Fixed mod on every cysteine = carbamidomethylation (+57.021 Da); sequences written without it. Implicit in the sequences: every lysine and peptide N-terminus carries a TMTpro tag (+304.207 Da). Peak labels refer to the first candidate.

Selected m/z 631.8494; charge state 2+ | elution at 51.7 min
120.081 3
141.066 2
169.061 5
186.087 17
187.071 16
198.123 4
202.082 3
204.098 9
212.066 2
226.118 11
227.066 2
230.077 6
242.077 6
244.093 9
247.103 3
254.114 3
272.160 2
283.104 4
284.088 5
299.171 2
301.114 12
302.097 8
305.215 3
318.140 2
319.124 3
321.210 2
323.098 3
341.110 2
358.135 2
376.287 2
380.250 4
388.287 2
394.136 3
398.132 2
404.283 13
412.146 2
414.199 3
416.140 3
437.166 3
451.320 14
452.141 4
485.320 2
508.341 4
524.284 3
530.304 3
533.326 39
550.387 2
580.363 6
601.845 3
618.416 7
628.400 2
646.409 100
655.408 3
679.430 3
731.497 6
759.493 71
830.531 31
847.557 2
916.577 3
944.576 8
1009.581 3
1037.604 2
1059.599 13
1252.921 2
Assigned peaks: 186.087: y2-H2O | 187.071: y2-NH3 | 202.082: int ND-CO | 204.098: y2 | 230.077: int ND | 244.093: int DQ | 299.171: int IAN | 301.114: y3-H2O | 302.097: y3-NH3 | 305.215: intact tag | 319.124: y3 | 358.135: int NDQ | 376.287: a1 | 404.283: b1 | 414.199: int IAND | 416.140: y4-NH3 | 533.326: b2 | 618.416: a3 | 628.400: b3-H2O | 646.409: b3 | 731.497: a4 | 759.493: b4 | 830.531: b5 | 916.577: a6 | 944.576: b6 | 1059.599: b7
Peptide candidates:
1. VEIIANDQG (almost certain, 99%)
PTMs: only the fixed ones; Monoisotopic mass: 1261.6839 Da; Precursor error: +0.3 ppm; Bonds covered: 7 of 8; Order not fixed by the main ion series: Q8-G9

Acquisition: Source species: Mus musculus. Proximity biotinylation with an Arl13b-TurboID knock-in mouse was used to map the proteome of primary cilia in brain and compare it with kidney cilia. Streptavidin-enriched biotinylated proteins from TurboID and control tissues were quantified by multiplexed TMTpro proteomics after high-pH fractionation. Conditions of this sample: extract: streptavidin-enriched biotinylated proteins; fraction: fraction 1. Digestion: trypsin. Fragmentation technique: HCD.